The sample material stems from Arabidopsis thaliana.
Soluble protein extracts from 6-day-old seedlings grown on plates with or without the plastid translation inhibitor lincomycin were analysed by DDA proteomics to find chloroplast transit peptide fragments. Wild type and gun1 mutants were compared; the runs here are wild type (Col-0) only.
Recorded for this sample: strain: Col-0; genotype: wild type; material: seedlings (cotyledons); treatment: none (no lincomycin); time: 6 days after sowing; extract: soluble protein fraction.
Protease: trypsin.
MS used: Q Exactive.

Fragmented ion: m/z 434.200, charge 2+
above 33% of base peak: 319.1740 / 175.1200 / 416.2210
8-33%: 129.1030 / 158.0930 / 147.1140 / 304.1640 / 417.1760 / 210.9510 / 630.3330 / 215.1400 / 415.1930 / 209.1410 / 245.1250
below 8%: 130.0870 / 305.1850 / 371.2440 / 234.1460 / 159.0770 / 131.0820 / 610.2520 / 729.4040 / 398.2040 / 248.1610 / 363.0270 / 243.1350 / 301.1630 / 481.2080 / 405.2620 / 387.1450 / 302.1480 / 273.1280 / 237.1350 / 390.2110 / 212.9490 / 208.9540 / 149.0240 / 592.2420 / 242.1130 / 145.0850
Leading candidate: SAVESC(cam)SK
Confidence: 90%
PTMs: carbamidomethylation on C6 | Chemical formula: C33H58N10O15S | Calculated monoisotopic mass: 866.3804 Da | Share of listed intensity explained: 17% | Backbone bonds with an ion: 5 of 7 | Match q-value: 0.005 | Precursor neutral mass: 866.385 Da
Fragment matches: y_1 +K (147.1140); y_2 +S (234.1460); y_4 +SC(cam) (481.2080); y_5 +E (610.2520); b_2 +SA (159.0770); y_1-18 (129.1030); y_1-17 (130.0870); y_5-18 (592.2420); a_2 (131.0820)